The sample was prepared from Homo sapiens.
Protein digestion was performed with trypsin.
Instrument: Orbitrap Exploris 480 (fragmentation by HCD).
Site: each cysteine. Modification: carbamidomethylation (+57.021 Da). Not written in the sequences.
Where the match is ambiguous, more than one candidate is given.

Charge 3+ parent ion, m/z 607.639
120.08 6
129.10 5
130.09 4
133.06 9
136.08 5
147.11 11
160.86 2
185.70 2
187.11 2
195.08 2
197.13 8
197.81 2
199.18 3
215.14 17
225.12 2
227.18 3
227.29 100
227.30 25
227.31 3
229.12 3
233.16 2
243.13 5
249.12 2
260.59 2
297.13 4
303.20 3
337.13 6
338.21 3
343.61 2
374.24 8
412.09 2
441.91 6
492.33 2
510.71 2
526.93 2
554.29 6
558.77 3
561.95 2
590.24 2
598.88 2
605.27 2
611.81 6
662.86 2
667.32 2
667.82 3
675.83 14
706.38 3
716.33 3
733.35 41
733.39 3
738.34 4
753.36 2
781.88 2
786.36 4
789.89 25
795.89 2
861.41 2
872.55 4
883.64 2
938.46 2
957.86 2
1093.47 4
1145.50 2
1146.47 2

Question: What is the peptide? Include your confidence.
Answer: ELIDQDARDLYDAGVK (confidence 99%)

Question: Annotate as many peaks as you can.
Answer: 147.11 [y1]; 303.20 [y3]; 374.24 [y4]; 554.29 [y10++]; 611.81 [y11++]; 675.83 [y12++]; 733.35 [y13++]; 789.89 [y14++]; 526.93 [y14+++]; 243.13 [b2]; 129.10 [y1-H2O]; 130.09 [y1-NH3]; 667.32 [y12-NH3++]; 225.12 [b2-H2O]; 338.21 [b3-H2O]; 215.14 [a2]; 136.08 [imm Y]